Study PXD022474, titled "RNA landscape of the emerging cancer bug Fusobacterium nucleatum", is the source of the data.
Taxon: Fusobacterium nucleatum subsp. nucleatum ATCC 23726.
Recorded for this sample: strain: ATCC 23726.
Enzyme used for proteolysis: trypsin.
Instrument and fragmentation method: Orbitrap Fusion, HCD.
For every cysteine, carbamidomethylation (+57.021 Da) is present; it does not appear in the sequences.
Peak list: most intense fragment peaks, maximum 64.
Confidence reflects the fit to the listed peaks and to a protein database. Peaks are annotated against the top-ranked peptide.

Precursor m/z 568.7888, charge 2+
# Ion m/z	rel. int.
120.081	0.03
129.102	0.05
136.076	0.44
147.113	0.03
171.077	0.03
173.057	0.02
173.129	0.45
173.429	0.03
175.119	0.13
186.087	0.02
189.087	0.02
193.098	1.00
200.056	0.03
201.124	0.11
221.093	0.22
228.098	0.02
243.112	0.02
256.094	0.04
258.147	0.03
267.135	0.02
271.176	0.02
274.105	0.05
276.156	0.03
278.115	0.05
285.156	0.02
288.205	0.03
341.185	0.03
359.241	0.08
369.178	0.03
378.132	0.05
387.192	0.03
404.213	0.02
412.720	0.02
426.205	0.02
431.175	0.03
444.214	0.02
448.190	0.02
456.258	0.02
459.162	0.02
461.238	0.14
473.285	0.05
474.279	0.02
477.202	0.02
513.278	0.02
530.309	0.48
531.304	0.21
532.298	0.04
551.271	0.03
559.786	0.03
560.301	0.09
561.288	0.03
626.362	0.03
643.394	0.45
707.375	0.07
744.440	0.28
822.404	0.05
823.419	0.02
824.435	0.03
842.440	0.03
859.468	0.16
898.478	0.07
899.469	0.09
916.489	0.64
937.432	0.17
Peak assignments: imm(Y) 136.076; internal-GN[+0.9840] 173.057; y1 175.119; internal-NA 186.087; a2 193.098; b2 221.093; internal-GNA 243.112; internal-GN[+0.9840]T-H2O 256.094; y2-NH3 271.176; internal-GN[+0.9840]T 274.105; b3 278.115; internal-LGN 285.156; y2 288.205; y3 359.241; internal-GN[+0.9840]TL 387.192; y4-NH3 456.258; y4 473.285; y5-NH3 513.278; y5 530.309; p-H2O++ 559.786; y6-NH3 626.362; y6 643.394; y7 744.440; y8-NH3 842.440; y8 859.468; y9-H2O 898.478; y9-NH3 899.469; y9 916.489
Matches:
#1 GYGN[+0.9840]TLGNALR [99%]
Modified residues: deamidation on N4; Elemental formula: C48H77N15O17; Theoretical neutral mass: 1135.5622 Da; Precursor mass error: +0.8 ppm; Cleavages seen: 9 of 10; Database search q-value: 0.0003; Protein match: DNA-directed RNA polymerase subunit alpha (rpoA, Q8RE44); Protein's organism: Fusobacterium nucleatum; Measured neutral mass: 1135.563 Da